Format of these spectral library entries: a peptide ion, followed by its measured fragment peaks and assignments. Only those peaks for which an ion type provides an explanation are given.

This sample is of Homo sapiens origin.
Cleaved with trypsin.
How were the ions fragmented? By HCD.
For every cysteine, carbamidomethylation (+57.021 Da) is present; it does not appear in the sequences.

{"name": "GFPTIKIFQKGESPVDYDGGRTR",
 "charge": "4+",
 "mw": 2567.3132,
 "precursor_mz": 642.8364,
 "mz": [101.071, 102.055, 120.081, 136.076, 175.119, 177.102, 273.659, 412.703, 591.813, 592.065, 611.793, 685.016, 704.826, 722.713, 756.399, 768.868, 788.747, 789.079, 906.442, 962.981],
 "intensity": [176, 171, 1000, 530, 130, 550, 284, 222, 234, 198, 132, 107, 295, 105, 98, 107, 152, 266, 107, 123],
 "ann": ["imm. Q", "imm. E", "imm. F", "imm. Y", "y(1)", "a(2)", "y(5)^2", "y(7)^2", "y(21)^4", "y(21)^4 M+1", "y(11)^2", "y(18)^3", "y(13)^2", "y(19)^3", "y(20)^3", "y(14)^2", "y(21)^3", "y(21)^3 M+1", "y(16)^2", "y(17)^2"]}
Conf.: 99%